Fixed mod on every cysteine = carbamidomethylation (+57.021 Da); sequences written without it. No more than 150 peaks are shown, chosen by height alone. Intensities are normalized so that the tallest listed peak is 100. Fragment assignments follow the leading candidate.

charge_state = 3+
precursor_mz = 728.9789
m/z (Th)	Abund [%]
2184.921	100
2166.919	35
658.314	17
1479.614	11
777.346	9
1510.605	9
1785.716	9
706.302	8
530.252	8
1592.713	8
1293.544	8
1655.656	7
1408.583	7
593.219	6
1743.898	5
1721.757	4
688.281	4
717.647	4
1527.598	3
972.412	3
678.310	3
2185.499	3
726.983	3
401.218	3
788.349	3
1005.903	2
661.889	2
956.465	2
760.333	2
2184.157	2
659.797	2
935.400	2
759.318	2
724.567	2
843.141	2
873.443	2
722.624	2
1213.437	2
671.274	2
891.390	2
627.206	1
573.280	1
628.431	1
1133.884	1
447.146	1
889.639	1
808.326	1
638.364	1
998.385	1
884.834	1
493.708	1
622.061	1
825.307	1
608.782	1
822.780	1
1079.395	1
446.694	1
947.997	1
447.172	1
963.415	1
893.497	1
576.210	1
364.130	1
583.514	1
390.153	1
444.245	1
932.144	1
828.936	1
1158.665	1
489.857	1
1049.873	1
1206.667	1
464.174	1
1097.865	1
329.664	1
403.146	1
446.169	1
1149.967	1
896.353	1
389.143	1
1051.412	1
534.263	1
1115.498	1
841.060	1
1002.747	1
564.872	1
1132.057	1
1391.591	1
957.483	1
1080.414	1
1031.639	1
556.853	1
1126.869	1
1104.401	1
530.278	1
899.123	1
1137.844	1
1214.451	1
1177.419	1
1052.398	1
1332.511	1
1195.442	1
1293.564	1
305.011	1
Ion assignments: 401.218 -> y3 +PER, 530.252 -> y4 +E, 658.314 -> y5 +Q, 329.664 -> y5++, 1293.544 -> y9, 1408.583 -> y10 +D, 1479.614 -> y11 +A, 1592.713 -> y12 +L, 1721.757 -> y13 +E, 464.174 -> b4, 593.219 -> b5 +E, 706.302 -> b6 +L, 777.346 -> b7 +A, 1052.398 -> b9 +DC, 1527.598 -> b12 +CTK[hydroxyisobutyryl], 1655.656 -> b13 +Q, 1005.903 -> b16++ +EPE, 956.465 -> y7-NH3, 1115.498 -> y8-H2O, 788.349 -> y12-NH3++, 389.143 -> b3-H2O, 446.169 -> b4-H2O, 447.146 -> b4-NH3, 688.281 -> b6-H2O, 759.318 -> b7-H2O, 1510.605 -> b12-NH3, 678.310 -> a6, 2184.921 -> parent, 444.245 -> int. TK[hydroxyisobutyryl]Q
Best candidate: ENYGELADCCTK[hydroxyisobutyryl]QEPER
Estimated confidence: 90%
Competing matches: none
Modifications: hydroxyisobutyrylation on K12; Calculated monoisotopic mass: 2183.9099 Da; Backbone bonds with an ion: 10 of 16; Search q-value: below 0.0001; Protein match: Albumin (Alb, P07724); Order not fixed by the main ion series: E1-G4, C10-K12, P15-E16

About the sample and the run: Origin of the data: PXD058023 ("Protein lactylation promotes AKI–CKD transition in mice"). Origin (species): Mus musculus. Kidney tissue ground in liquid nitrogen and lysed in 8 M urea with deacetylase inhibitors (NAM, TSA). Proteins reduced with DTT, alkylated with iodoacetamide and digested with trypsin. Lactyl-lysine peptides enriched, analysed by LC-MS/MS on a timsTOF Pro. Experimental condition: material: kidney. Digestion of the proteins employed trypsin. Note that the instrument was timsTOF Pro. The peak lists were processed by MaxQuant, which moves fragments of known charge to their 1+ m/z.